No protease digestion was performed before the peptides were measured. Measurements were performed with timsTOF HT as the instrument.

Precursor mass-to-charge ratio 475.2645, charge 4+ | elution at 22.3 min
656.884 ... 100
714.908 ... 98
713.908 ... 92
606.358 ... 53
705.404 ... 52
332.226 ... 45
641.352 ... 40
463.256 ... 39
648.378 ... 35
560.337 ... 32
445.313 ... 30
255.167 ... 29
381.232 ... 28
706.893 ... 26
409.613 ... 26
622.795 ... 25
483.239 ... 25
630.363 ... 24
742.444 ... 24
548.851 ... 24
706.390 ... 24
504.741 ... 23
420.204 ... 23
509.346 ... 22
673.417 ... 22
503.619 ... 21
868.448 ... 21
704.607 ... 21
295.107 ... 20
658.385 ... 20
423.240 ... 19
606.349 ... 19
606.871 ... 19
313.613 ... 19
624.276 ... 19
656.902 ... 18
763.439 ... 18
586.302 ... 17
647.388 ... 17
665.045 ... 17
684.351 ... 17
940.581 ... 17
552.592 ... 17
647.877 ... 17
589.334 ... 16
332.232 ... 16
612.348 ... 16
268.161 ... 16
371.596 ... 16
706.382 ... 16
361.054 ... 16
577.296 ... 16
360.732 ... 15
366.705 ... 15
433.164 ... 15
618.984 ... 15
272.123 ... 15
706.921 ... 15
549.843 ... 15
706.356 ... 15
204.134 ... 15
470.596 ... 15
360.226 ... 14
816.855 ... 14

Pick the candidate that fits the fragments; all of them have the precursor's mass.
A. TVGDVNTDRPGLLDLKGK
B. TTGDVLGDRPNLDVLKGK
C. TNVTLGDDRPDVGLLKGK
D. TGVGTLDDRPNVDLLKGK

A.

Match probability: 0.99
Annotation:
- y2, 204.13
- internal-VGD, 272.12
- y3, 332.23
- y4, 445.31
- y10(2+), 548.85
- y5, 560.34
- y11(2+), 606.36
- y12-H2O(2+), 647.88
- y12-NH3(2+), 648.38
- y12(2+), 656.88
- y6, 673.42
- y13(2+), 713.91
- y14(2+), 763.44
- y9, 940.58